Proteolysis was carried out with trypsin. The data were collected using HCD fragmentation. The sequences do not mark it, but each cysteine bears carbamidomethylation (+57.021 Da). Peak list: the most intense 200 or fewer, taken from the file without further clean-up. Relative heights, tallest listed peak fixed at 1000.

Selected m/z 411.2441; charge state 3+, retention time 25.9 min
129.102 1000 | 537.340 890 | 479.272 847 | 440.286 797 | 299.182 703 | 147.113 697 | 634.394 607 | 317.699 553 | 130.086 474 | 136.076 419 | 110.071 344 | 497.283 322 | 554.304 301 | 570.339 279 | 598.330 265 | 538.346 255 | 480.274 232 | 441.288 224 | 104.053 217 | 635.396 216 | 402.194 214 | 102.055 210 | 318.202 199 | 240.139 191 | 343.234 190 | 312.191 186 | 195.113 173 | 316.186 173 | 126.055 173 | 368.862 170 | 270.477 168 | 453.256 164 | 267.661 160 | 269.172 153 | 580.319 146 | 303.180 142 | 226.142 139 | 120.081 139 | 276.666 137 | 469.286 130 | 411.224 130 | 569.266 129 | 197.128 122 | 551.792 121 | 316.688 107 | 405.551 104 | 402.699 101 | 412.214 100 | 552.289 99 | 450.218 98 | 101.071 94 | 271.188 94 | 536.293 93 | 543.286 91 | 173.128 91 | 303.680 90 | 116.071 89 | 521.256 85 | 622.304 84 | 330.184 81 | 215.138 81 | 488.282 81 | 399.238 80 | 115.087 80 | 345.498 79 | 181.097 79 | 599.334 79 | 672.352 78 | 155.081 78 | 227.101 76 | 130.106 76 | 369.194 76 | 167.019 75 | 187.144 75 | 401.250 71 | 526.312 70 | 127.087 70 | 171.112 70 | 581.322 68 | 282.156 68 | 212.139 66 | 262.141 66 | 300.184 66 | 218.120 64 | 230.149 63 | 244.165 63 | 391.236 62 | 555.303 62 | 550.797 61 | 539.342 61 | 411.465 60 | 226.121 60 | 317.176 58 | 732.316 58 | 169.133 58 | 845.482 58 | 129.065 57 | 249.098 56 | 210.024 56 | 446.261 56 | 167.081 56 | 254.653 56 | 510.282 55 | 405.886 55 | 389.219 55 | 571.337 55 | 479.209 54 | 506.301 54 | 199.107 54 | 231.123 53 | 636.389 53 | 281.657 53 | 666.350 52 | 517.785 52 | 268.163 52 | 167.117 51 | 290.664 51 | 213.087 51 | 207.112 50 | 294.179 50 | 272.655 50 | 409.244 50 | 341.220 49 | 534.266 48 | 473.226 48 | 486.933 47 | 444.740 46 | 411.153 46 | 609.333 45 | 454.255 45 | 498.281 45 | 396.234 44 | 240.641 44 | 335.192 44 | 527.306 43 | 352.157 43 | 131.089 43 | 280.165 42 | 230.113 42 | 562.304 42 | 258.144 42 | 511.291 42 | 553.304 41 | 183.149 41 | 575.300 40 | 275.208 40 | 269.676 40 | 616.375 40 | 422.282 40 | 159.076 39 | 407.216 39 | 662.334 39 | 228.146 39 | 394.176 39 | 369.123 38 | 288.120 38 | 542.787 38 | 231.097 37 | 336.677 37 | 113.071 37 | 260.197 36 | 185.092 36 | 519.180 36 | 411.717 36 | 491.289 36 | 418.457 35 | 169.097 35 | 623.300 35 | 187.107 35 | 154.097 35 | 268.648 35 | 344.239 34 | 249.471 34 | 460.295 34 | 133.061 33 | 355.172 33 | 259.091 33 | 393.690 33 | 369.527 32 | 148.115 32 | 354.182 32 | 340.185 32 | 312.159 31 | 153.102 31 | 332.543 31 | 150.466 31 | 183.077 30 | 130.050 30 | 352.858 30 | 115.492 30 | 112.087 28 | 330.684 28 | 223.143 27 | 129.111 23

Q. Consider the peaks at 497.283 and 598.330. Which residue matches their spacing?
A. Taking the difference yields 101.047, in agreement with threonine (T), residue mass 101.048.

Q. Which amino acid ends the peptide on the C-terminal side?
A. K, that is, lysine.

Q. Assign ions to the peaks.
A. y1 (147.113), y3 (343.234), y4 (440.286), y5 (537.340), y5++ (269.172), y6 (634.394), y6++ (317.699), b2 (228.146), b3 (299.182), b4 (396.234), b5 (497.283), b6 (598.330), y1-H2O (129.102), y1-NH3 (130.086), b3-NH3 (282.156), b5-H2O (479.272), b5-H2O++ (240.139), b6-H2O (580.319), b6-H2O++ (290.664), a3 (271.188), a5 (469.286), a6 (570.339), PP-CO internal (167.117), AP internal (169.097), PV-CO internal (169.133), PT-CO internal (171.112), PT-H2O internal (181.097), PP internal (195.113), PV internal (197.128), PT internal (199.107), PPV internal (294.179), PPPP internal (389.219), PPPV internal (391.236), PPPPV internal (488.282), imm(R-NH3) (112.087), y1-NH3 M+1 (131.089), y1 M+1 (148.115), b5-H2O++ M+1 (240.641), y5++ M+1 (269.676), b3 M+1 (300.184), y6++ M+1 (318.202), y3 M+1 (344.239), y4 M+1 (441.288), b5-H2O M+1 (480.274), y5 M+1 (538.346), b6-H2O M+1 (581.322), b6 M+1 (599.334), y6 M+1 (635.396)

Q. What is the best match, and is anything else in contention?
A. RAAPTTPPPPVK [99%]

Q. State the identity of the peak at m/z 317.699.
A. m/z 317.699 is labelled y6++, which refers to the last 6 residues (PPPPVK), charge 2+.